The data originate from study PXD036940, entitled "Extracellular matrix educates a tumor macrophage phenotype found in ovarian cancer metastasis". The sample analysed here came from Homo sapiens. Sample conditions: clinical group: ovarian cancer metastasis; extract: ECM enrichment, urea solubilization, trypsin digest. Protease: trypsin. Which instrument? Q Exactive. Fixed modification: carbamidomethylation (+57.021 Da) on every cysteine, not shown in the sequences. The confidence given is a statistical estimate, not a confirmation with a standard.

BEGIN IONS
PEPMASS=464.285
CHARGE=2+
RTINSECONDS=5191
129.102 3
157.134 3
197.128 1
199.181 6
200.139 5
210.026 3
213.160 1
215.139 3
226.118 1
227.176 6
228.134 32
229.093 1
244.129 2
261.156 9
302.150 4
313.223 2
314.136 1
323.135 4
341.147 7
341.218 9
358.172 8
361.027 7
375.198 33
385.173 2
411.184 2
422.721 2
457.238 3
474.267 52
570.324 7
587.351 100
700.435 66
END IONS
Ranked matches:
1) VQIVINNK, likely, 70%
2) VQIIVNNK, unlikely, 25%
These differ by one swap of neighbours.
Neutral mass: 926.555 Da
Annotated peaks, taking the likeliest candidate: {"587.351": "y5", "700.435": "y6", "375.198": "y3", "228.134": "b2", "341.218": "b3", "261.156": "y2", "358.172": "y3-NH3", "570.324": "y5-NH3", "200.139": "a2", "129.102": "y1-H2O", "313.223": "a3", "244.129": "y2-NH3", "213.160": "internal IV", "229.093": "internal NN"}